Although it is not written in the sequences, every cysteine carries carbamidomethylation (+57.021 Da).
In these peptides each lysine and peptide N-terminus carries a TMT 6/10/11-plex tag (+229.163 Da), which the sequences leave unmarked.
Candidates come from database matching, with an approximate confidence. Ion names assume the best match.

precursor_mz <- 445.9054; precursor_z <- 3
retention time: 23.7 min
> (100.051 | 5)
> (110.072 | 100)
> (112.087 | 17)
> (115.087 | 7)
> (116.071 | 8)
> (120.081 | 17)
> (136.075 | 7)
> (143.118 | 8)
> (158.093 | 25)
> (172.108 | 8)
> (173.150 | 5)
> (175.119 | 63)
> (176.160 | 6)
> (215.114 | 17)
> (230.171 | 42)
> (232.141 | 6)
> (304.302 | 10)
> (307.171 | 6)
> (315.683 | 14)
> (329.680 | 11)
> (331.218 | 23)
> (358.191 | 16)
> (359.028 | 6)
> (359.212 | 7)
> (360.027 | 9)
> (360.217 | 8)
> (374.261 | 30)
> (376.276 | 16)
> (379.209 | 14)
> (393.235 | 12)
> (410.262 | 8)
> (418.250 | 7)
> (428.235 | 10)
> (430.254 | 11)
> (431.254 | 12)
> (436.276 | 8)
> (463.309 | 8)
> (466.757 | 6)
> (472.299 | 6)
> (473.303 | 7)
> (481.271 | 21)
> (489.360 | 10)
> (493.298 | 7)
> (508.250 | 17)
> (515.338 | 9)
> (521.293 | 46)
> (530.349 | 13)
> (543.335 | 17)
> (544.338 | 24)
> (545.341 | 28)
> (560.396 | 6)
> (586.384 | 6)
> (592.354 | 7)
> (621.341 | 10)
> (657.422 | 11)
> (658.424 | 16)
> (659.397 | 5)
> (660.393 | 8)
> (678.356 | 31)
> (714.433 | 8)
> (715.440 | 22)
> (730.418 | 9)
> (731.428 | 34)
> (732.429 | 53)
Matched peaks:
mz,ion
175.12,y1 +R
232.14,y2 +G
379.21,y3 +F
508.25,y4 +E
621.34,y5 +L
678.36,y6 +G
393.24,b1 +Y
521.29,b2 +Q
329.68,b3^2 +H
358.19,b4^2 +G
158.09,y1-17
215.11,y2-17
493.30,a2
110.07,H immonium
112.09,R-17 immonium
120.08,F immonium
136.08,Y immonium
230.17,intact tag
Rank 1: YQHGLEFGR
Probability correct: 0.99
Not ruled out: none
Cleavages seen: 8 of 8
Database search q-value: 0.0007
Protein match: N-alpha-acetyltransferase 25, NatB auxiliary subunit (Naa25, Q6QI44)
Protein positions: 446-454
Taxon: Rattus norvegicus

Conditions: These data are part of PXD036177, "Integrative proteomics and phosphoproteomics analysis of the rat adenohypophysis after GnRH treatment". The sample is from Rattus norvegicus. Recorded for this sample: material: adenohypophysis; multiplexed conditions: negative control and GnRH (gonadorelin) treated. For digestion, trypsin was used. Mass spectrometer: Q Exactive HF. Fragmentation method: HCD.